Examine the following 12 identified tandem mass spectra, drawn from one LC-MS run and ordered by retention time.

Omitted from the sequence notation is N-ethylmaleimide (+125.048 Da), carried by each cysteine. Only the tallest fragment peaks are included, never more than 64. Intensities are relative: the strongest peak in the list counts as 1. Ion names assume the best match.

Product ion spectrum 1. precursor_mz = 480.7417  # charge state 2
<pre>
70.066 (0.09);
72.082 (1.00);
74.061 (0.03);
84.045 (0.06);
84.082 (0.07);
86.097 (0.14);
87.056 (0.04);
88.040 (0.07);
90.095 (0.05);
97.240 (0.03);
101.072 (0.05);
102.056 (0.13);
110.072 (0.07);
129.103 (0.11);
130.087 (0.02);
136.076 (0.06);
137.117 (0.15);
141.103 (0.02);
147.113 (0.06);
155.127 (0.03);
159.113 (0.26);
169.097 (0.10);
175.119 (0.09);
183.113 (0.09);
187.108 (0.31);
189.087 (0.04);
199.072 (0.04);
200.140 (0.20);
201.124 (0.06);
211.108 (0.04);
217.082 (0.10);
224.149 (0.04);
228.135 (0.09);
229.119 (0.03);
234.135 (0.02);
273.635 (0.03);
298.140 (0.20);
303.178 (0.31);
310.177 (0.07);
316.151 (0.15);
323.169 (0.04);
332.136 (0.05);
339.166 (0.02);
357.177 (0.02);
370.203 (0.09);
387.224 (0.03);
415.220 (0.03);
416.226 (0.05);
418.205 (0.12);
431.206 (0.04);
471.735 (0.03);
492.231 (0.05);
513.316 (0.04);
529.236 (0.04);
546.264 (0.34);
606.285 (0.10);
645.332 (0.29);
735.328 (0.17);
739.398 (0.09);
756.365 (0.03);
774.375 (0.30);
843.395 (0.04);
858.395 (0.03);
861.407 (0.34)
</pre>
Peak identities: {"175.12": "y1", "303.18": "y2", "418.21": "y3", "546.26": "y4", "273.64": "y4 2+", "645.33": "y5", "323.17": "y5 2+", "774.38": "y6", "861.41": "y7", "431.21": "y7 2+", "187.11": "b2", "316.15": "b3", "415.22": "b4", "529.24": "y4-NH3", "756.37": "y6-H2O", "843.40": "y7-H2O", "169.10": "b2-H2O", "298.14": "b3-H2O", "159.11": "a2", "387.22": "a4", "471.74": "parent-H2O 2+", "189.09": "int(SE-CO)", "199.07": "int(SE-H2O)", "200.14": "int(VQ-CO)", "201.12": "int(EV-CO)", "211.11": "int(EV-H2O)", "217.08": "int(SE)", "228.14": "int(VQ)", "229.12": "int(EV)", "339.17": "int(EVQ-H2O)", "357.18": "int(EVQ)", "72.08": "immonium V", "84.05": "immonium E-H2O", "88.04": "immonium D", "101.07": "immonium Q", "102.06": "immonium E"}
Sequences that fit: {"VSEVQDQR": "confident, 99%"}
Calculated mass: 959.4672 Da

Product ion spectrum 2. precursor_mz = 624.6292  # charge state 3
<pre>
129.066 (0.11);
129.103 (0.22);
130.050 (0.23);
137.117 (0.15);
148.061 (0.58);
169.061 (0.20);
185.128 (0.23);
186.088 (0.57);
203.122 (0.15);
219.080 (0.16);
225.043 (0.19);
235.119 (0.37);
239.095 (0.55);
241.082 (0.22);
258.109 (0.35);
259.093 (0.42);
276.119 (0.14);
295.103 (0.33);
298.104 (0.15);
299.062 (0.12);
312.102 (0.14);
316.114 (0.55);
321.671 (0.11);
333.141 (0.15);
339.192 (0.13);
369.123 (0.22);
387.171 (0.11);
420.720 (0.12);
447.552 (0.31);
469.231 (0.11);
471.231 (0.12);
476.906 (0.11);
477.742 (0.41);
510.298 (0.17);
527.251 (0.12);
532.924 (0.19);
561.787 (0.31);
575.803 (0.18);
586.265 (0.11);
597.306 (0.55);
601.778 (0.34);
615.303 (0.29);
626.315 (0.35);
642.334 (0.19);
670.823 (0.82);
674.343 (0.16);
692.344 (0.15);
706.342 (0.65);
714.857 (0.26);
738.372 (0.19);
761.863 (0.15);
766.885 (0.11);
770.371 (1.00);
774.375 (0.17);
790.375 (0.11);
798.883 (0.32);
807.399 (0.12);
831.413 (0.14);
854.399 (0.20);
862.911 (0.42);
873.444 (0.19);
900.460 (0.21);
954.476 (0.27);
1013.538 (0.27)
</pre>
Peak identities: {"148.06": "y1", "276.12": "y2", "333.14": "y3", "642.33": "b6", "321.67": "b6 2+", "420.72": "b8 2+", "954.48": "b9", "477.74": "b9 2+", "561.79": "b11 2+", "597.31": "b12 2+", "670.82": "b13 2+", "706.34": "b14 2+", "770.37": "b15 2+", "798.88": "b16 2+", "862.91": "b17 2+", "130.05": "y1-H2O", "258.11": "y2-H2O", "259.09": "y2-NH3", "316.11": "y3-NH3", "469.23": "b9-NH3 2+", "761.86": "b15-NH3 2+", "790.38": "b16-NH3 2+", "854.40": "b17-NH3 2+", "186.09": "int(QG)", "219.08": "int(AM[Oxidation])", "387.17": "int(PAAM[Oxidation])", "586.27": "int(PAAM[Oxidation]AQ)"}
Sequences that fit: {"KRGGNEPTNPAAM[Oxidation]AQGQE": "confident, 99%"}
Calculated mass: 1870.8592 Da

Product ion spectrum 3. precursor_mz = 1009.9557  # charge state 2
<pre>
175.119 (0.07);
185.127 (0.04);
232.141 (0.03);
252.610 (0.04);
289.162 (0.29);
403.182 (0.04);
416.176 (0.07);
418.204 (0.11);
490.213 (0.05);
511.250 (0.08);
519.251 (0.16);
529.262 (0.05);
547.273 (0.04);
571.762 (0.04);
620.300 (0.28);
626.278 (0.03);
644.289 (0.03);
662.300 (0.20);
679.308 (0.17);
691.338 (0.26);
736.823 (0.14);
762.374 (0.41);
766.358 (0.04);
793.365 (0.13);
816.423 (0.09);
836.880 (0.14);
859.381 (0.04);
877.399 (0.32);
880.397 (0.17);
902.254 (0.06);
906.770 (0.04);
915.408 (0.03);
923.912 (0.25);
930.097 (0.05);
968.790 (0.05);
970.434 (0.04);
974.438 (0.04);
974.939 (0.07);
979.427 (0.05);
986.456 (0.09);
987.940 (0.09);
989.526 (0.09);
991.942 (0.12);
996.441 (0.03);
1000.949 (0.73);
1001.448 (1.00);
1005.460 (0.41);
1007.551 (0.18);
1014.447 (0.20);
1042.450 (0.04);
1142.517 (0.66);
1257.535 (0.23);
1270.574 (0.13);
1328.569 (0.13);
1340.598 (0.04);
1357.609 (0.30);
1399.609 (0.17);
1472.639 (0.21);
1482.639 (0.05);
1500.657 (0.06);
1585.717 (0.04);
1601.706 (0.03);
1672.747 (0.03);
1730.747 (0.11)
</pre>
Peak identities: {"175.12": "y1", "232.14": "y2", "289.16": "y3", "418.20": "y4", "519.25": "y5", "620.30": "y6", "691.34": "y7", "762.37": "y8", "1005.46": "y10", "1270.57": "y12", "1357.61": "y13", "679.31": "y13 2+", "1472.64": "y14", "736.82": "y14 2+", "1585.72": "y15", "793.37": "y15 2+", "1672.75": "y16", "836.88": "y16 2+", "880.40": "y17 2+", "923.91": "y18 2+", "974.44": "y19 2+", "547.27": "b6", "662.30": "b7", "1014.45": "b10", "1142.52": "b11", "571.76": "b11 2+", "1257.54": "b12", "1328.57": "b13", "1399.61": "b14", "1500.66": "b15", "1601.71": "b16", "1730.75": "b17", "416.18": "b5-H2O", "529.26": "b6-H2O", "644.29": "b7-H2O", "859.38": "b9-H2O", "996.44": "b10-H2O", "1482.64": "b15-H2O", "986.46": "a10", "1000.95": "parent-H2O 2+", "1001.45": "parent-NH3 2+", "403.18": "int(SSLD)", "974.94": "y19 2+ isotope"}
Sequences that fit: {"ATSSSLDSQHQDAATTEGGR": "confident, 99%"}
Calculated mass: 2017.8937 Da

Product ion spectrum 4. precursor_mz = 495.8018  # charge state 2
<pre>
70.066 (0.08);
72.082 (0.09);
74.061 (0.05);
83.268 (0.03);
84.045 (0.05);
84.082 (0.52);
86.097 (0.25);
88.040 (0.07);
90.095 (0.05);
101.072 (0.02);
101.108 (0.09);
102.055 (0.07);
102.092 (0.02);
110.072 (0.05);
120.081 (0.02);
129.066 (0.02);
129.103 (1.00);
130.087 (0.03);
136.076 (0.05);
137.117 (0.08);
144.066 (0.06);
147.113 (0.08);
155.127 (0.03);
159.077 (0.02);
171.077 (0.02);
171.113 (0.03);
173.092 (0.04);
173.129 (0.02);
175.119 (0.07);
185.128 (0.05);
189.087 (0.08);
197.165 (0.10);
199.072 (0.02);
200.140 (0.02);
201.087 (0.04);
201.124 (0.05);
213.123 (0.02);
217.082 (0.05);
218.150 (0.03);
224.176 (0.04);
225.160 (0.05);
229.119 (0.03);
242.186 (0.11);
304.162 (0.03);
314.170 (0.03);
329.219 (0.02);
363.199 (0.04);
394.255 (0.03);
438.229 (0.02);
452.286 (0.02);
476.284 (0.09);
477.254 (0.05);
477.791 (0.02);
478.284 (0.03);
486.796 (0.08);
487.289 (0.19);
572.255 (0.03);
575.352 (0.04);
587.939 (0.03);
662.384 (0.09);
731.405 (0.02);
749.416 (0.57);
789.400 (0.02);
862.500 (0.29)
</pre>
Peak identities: {"175.12": "y1", "363.20": "y3", "476.28": "y4", "575.35": "y5", "662.38": "y6", "749.42": "y7", "862.50": "y8", "242.19": "b2", "329.22": "b3", "731.41": "y7-H2O", "224.18": "b2-H2O", "225.16": "b2-NH3", "101.11": "a1", "486.80": "parent-H2O 2+", "487.29": "parent-NH3 2+", "72.08": "immonium V", "74.06": "immonium T", "84.08": "immonium K-NH3", "86.10": "immonium L/I"}
Sequences that fit: {"KLSSVISTR": "confident, 99%"}
Calculated mass: 989.5869 Da

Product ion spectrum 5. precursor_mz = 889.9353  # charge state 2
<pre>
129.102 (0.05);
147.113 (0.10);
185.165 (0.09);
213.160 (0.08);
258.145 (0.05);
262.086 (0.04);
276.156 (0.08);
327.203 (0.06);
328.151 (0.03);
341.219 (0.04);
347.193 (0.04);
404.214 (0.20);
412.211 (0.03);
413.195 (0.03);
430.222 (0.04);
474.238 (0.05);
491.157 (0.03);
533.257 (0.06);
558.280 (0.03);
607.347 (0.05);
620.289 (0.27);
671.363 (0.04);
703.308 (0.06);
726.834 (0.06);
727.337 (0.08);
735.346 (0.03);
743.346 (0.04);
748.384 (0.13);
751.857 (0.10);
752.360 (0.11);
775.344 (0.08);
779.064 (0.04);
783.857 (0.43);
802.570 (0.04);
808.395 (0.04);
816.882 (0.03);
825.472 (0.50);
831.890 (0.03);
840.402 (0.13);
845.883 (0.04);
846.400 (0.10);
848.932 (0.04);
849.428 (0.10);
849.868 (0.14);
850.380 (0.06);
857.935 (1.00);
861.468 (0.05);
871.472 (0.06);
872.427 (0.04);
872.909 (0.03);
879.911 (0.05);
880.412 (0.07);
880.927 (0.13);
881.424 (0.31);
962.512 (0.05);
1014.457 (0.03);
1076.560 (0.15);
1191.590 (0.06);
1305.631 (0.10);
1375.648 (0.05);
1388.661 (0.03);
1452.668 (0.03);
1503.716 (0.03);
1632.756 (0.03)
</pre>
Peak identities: {"147.11": "y1", "276.16": "y2", "347.19": "y3", "404.21": "y4", "533.26": "y5", "620.29": "y6", "748.38": "y7", "861.47": "y8", "962.51": "y9", "1076.56": "y10", "1191.59": "y11", "1305.63": "y12", "1452.67": "y13", "726.83": "y13 2+", "783.86": "y14 2+", "840.40": "y15 2+", "213.16": "b2", "327.20": "b3", "474.24": "b4", "703.31": "b6", "1375.65": "b12", "1503.72": "b14", "752.36": "b14 2+", "1632.76": "b15", "816.88": "b15 2+", "129.10": "y1-H2O", "258.15": "y2-H2O", "1388.66": "y13-CH4SO", "751.86": "y14-CH4SO 2+", "775.34": "y14-NH3 2+", "808.40": "y15-CH4SO 2+", "831.89": "y15-NH3 2+", "1014.46": "b9-NH3", "185.17": "a2", "857.94": "parent-CH4SO 2+", "880.93": "parent-H2O 2+", "881.42": "parent-NH3 2+", "262.09": "int(NM[Oxidation])", "491.16": "int(NM[Oxidation]ND)", "727.34": "y13 2+ isotope"}
Sequences that fit: {"VLNM[Oxidation]NDNTLKSEGAEK": "confident, 99%"}
Calculated mass: 1777.8516 Da

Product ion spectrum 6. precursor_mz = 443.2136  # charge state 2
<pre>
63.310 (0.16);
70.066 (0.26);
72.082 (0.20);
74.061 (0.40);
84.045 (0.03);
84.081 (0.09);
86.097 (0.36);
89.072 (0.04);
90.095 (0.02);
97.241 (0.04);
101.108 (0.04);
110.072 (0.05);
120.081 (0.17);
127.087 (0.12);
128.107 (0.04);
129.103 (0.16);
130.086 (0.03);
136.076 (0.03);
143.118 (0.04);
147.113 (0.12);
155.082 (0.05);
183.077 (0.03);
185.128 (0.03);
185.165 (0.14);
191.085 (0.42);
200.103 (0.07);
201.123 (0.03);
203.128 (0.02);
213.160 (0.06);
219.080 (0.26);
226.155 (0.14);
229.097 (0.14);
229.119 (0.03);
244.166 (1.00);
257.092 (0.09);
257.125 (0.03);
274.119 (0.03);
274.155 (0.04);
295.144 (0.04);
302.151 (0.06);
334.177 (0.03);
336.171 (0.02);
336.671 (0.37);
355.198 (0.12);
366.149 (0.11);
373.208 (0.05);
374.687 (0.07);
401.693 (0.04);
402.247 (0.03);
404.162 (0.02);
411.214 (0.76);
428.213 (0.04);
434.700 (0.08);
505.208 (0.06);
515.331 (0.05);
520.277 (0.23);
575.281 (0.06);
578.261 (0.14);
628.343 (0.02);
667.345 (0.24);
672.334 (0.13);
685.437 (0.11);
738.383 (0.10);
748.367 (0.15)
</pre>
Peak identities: {"147.11": "y1", "244.17": "y2", "373.21": "y3", "520.28": "y4", "667.35": "y5", "334.18": "y5 2+", "738.38": "y6", "219.08": "b2", "366.15": "b3", "129.10": "y1-H2O", "130.09": "y1-NH3", "226.16": "y2-H2O", "355.20": "y3-H2O", "155.08": "b2-CH4SO", "302.15": "b3-CH4SO", "578.26": "b5-CH4SO", "191.09": "a2", "411.21": "parent-CH4SO 2+", "434.70": "parent-NH3 2+", "70.07": "immonium P", "84.05": "immonium E-H2O", "84.08": "immonium K-NH3", "101.11": "immonium K", "120.08": "immonium F"}
Sequences that fit: {"M[Oxidation]AFFEPK": "confident, 99%"}
Calculated mass: 884.4102 Da

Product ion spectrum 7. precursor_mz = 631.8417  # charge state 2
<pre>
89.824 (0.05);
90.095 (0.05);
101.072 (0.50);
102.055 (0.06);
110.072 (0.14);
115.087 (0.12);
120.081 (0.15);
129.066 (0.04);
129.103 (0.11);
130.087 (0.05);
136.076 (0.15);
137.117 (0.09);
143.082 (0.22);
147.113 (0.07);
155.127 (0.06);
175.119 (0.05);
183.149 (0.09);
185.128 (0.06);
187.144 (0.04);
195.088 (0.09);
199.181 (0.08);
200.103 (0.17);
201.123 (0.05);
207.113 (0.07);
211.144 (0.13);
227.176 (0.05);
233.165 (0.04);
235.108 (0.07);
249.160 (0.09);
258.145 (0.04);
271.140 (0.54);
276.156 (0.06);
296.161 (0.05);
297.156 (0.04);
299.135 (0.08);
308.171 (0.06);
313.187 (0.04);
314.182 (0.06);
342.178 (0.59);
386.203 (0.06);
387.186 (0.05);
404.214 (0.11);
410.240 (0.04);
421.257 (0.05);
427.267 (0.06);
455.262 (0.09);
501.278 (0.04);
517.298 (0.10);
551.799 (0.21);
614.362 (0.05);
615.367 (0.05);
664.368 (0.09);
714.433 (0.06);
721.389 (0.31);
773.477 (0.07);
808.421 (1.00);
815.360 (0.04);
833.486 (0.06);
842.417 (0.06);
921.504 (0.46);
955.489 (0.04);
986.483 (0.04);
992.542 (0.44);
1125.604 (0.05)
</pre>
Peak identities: {"147.11": "y1", "276.16": "y2", "404.21": "y3", "517.30": "y4", "664.37": "y5", "721.39": "y6", "808.42": "y7", "921.50": "y8", "992.54": "y9", "143.08": "b2", "271.14": "b3", "342.18": "b4", "455.26": "b5", "129.10": "y1-H2O", "130.09": "y1-NH3", "258.15": "y2-H2O", "386.20": "y3-H2O", "387.19": "y3-NH3", "551.80": "y10-H2O 2+", "115.09": "a2", "314.18": "a4", "427.27": "a5", "185.13": "int(AI)", "200.10": "int(AQ)", "201.12": "int(IS)", "313.19": "int(QAI)", "101.07": "immonium Q", "102.06": "immonium E", "120.08": "immonium F"}
Sequences that fit: {"AAQAISGFLQEK": "confident, 99%"}
Calculated mass: 1261.6667 Da
Further peaks fit a co-eluting peptide: HGLIFTTGFNR (2+, m/z 631.84): y1 175.12, b2 195.09, b3 308.17, b4 421.26, y7 842.42, y10 1125.60

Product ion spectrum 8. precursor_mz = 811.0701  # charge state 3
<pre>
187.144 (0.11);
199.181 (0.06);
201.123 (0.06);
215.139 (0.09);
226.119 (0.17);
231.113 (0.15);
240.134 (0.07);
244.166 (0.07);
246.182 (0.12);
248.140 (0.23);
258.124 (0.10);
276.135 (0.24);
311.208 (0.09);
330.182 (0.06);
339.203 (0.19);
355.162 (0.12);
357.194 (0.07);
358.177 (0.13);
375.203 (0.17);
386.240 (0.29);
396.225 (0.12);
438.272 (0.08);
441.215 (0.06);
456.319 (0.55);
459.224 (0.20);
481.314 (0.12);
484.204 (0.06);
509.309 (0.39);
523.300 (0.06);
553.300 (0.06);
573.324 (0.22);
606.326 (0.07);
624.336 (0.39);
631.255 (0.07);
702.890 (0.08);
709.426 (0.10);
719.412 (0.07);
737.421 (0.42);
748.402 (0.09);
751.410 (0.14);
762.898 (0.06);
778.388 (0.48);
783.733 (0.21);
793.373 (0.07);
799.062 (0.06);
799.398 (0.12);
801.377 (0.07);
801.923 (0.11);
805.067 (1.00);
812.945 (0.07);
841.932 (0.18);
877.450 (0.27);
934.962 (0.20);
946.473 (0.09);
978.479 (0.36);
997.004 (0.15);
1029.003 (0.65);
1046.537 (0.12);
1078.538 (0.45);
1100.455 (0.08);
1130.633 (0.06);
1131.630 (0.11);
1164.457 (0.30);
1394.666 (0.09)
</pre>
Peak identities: {"386.24": "y4", "523.30": "y5", "751.41": "y7", "762.90": "y13 2+", "841.93": "y15 2+", "877.45": "y16 2+", "934.96": "y17 2+", "978.48": "y18 2+", "1029.00": "y19 2+", "1078.54": "y20 2+", "276.14": "b2", "375.20": "b3", "201.12": "y2-NH3", "1394.67": "y12-NH3", "997.00": "y19-CH4SO 2+", "1046.54": "y20-CH4SO 2+", "258.12": "b2-H2O", "357.19": "b3-H2O", "358.18": "b3-NH3", "459.22": "b4-NH3", "248.14": "a2", "805.07": "parent-H2O 3+", "187.14": "int(TI-CO)", "215.14": "int(TI)", "240.13": "int(PAA)"}
Sequences that fit: {"QFVTSDAGTIM[Oxidation]RELDVEHPAAK": "fairly confident, 90%"}
Calculated mass: 2430.1849 Da

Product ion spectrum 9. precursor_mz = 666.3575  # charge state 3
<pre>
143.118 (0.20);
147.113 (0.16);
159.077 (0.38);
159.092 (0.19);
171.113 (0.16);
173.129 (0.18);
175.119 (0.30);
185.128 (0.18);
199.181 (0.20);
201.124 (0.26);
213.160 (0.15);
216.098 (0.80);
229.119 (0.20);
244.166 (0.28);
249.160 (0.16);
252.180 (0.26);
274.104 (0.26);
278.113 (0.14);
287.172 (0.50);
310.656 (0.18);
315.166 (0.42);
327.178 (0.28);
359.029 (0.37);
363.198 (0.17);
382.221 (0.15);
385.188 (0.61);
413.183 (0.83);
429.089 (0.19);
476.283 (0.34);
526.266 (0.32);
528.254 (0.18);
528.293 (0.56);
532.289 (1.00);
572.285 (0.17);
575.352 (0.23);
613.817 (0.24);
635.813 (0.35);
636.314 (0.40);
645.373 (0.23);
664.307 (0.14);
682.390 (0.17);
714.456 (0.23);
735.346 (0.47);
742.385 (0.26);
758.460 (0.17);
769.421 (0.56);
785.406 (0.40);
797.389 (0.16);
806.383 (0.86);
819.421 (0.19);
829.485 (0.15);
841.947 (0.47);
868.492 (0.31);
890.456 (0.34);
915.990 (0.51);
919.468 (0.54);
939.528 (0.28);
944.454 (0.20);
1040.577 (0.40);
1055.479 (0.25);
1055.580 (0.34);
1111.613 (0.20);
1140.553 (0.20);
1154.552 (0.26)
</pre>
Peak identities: {"147.11": "y1", "244.17": "y2", "682.39": "y6", "769.42": "y7", "868.49": "y8", "939.53": "y9", "1040.58": "y10", "1111.61": "y11", "841.95": "y16 2+", "159.08": "b2", "216.10": "b3", "315.17": "b4", "287.17": "a4", "159.09": "immonium W"}
Sequences that fit: {"SAGVLGWNTATAVSSLTHPK": "confident, 98%"}
Calculated mass: 1996.0378 Da

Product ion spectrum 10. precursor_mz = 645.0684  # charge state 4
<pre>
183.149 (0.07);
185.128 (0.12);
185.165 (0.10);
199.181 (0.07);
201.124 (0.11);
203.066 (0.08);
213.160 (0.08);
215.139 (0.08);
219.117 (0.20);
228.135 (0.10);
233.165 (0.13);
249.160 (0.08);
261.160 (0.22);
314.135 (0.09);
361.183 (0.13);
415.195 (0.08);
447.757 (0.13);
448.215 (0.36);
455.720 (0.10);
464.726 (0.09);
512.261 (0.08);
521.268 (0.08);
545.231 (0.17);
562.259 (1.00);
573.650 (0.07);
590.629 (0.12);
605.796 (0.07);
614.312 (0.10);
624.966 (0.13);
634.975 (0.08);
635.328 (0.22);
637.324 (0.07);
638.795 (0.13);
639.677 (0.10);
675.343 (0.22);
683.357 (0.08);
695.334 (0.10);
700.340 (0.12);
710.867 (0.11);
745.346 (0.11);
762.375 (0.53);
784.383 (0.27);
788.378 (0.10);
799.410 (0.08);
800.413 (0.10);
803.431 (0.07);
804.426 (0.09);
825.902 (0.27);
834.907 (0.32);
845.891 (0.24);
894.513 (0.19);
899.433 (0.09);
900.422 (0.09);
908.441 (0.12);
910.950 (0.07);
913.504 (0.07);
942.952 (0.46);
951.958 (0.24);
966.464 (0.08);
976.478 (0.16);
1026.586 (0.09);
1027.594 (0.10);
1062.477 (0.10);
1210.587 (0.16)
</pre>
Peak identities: {"361.18": "y3", "448.22": "y4", "562.26": "y5", "675.34": "y6", "762.38": "y7", "203.07": "b2", "976.48": "b8", "1210.59": "b10", "605.80": "b10 2+", "710.87": "b12 2+", "784.38": "b13 2+", "834.91": "b14 2+", "908.44": "b15 2+", "951.96": "b16 2+", "634.98": "b16 3+", "545.23": "y5-NH3", "745.35": "y7-NH3", "825.90": "b14-H2O 2+", "899.43": "b15-H2O 2+", "942.95": "b16-H2O 2+", "201.12": "int(SI)", "228.14": "int(IN)"}
Sequences that fit: {"SDFDILREPHPIM[Oxidation]TFSINSADR": "confident, 99%"}
Calculated mass: 2576.2329 Da

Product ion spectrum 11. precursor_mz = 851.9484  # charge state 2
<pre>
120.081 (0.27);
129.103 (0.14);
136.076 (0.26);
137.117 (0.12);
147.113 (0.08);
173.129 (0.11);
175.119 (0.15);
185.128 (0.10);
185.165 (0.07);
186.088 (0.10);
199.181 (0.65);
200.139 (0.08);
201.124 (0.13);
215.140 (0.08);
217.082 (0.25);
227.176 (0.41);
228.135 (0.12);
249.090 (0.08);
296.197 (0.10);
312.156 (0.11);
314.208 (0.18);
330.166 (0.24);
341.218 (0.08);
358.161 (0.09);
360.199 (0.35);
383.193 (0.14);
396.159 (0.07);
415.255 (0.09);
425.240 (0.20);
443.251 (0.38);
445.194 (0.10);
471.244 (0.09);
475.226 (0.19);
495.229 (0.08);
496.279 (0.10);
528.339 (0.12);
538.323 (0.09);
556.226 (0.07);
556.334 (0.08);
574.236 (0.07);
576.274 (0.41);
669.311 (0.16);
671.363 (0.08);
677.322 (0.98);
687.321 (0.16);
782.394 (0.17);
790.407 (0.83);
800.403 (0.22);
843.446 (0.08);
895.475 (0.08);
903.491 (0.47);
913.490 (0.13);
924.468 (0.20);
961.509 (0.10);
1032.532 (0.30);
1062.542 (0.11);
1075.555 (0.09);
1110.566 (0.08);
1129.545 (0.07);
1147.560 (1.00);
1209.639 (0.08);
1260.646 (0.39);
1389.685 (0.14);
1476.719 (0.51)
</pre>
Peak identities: {"175.12": "y1", "360.20": "y3", "475.23": "y4", "576.27": "y5", "677.32": "y6", "790.41": "y7", "903.49": "y8", "1032.53": "y9", "1147.56": "y10", "1260.65": "y11", "1389.69": "y12", "1476.72": "y13", "227.18": "b2", "314.21": "b3", "443.25": "b4", "556.33": "b5", "671.36": "b6", "800.40": "b7", "913.49": "b8", "1129.55": "y10-H2O", "296.20": "b3-H2O", "425.24": "b4-H2O", "538.32": "b5-H2O", "782.39": "b7-H2O", "895.48": "b8-H2O", "199.18": "a2", "415.26": "a4", "528.34": "a5", "173.13": "int(LS-CO)", "186.09": "int(GQ)", "201.12": "int(LS)", "215.14": "int(LT)", "217.08": "int(SE)", "312.16": "int(LSE-H2O)", "330.17": "int(LSE)", "358.16": "int(EID)", "445.19": "int(SEID)", "471.24": "int(IDEL)"}
Sequences that fit: {"LLSEIDELLTTDGQR": "confident, 99%"}
Calculated mass: 1701.8785 Da

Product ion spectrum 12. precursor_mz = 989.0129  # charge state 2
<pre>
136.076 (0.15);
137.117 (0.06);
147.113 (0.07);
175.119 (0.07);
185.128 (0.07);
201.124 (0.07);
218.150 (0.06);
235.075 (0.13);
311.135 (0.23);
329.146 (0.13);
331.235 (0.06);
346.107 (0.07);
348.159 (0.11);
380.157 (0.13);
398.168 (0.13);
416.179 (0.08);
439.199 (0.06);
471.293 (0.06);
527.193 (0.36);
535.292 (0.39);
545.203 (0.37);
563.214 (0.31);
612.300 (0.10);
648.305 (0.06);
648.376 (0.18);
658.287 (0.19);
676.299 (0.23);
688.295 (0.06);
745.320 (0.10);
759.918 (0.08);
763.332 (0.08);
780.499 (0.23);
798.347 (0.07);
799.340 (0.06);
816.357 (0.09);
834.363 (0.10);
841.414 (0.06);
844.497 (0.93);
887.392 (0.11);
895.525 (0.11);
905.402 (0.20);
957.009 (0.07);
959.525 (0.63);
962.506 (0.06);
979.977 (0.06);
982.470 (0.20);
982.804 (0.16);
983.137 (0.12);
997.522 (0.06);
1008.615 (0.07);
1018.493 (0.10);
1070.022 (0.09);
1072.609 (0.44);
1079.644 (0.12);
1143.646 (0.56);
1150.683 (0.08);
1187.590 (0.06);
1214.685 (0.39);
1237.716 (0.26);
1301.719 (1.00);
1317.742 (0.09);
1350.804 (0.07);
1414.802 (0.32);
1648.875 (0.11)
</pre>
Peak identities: {"147.11": "y1", "218.15": "y2", "331.24": "y3", "535.29": "y5", "648.38": "y6", "844.50": "y8", "959.53": "y9", "1072.61": "y10", "1143.65": "y11", "1214.69": "y12", "1301.72": "y13", "1414.80": "y14", "1648.88": "y16", "329.15": "b3", "416.18": "b4", "563.21": "b5", "676.30": "b6", "763.33": "b7", "834.36": "b8", "905.40": "b9", "1018.49": "b10", "201.12": "y2-NH3", "471.29": "y5-CH4SO", "780.50": "y8-CH4SO", "895.53": "y9-CH4SO", "1008.62": "y10-CH4SO", "1079.64": "y11-CH4SO", "1150.68": "y12-CH4SO", "1237.72": "y13-CH4SO", "1350.80": "y14-CH4SO", "311.14": "b3-H2O", "398.17": "b4-H2O", "545.20": "b5-H2O", "612.30": "b6-CH4SO", "658.29": "b6-H2O", "745.32": "b7-H2O", "816.36": "b8-H2O", "887.39": "b9-H2O", "648.31": "a6", "957.01": "parent-CH4SO 2+", "185.13": "int(AI)", "235.08": "int(SM[Oxidation])", "348.16": "int(SM[Oxidation]I)"}
Sequences that fit: {"EAQSM[Oxidation]ISAAIDPVIGM[Oxidation]LAK": "confident, 99%"}
Calculated mass: 1975.9959 Da

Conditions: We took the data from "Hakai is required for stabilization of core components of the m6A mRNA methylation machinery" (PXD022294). Origin (species): Drosophila melanogaster. Sample conditions: strain: S2R+; material: cells; silac mix: Hakai knockdown (heavy) vs lacZ control knockdown (light), forward. Digestion enzyme: trypsin. Fragment spectra were generated by HCD and measured on Q Exactive Plus.